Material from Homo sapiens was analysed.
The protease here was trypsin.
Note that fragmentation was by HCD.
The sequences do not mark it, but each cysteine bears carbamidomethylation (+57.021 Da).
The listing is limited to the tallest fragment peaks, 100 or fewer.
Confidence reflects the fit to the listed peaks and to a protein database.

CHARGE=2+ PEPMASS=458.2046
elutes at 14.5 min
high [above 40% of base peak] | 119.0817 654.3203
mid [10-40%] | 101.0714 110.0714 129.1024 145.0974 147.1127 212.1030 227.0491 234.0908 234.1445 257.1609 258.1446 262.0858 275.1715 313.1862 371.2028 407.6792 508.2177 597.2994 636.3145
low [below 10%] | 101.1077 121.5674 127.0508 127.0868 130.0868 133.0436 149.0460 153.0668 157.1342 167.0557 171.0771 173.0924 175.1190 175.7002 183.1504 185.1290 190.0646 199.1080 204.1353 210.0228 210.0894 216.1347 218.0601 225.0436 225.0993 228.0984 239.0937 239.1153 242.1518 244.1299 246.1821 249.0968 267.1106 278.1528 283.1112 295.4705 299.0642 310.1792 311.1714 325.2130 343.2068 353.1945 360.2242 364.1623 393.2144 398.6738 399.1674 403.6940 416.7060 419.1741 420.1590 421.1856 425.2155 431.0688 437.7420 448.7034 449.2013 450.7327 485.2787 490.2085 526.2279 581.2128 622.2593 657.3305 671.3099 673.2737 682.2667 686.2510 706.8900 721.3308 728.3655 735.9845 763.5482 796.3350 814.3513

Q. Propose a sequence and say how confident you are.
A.
* TCGPEHSK [high]

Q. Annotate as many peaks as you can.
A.
654.3203 y6
129.1024 y1-H2O
371.2028 y3
262.0858 b2
147.1127 y1
597.2994 y5
234.1445 y2
407.6792 y7^2
636.3145 y6-H2O
110.0714 imm(H)
234.0908 a2
814.3513 y7
130.0868 y1-NH3
421.1856 internal GPEH
398.6738 y7-H2O^2
353.1945 y3-H2O
399.1674 y7-NH3^2
225.0993 internal HS
267.1106 internal EH
449.2013 precursor-H2O^2
133.0436 imm(C(cam))
218.0601 internal CG
216.1347 y2-H2O
101.1077 imm(K)
364.1623 internal PEH
239.1153 internal EH-CO
682.2667 b6
796.3350 y7-H2O
249.0968 internal EH-H2O
190.0646 internal CG-CO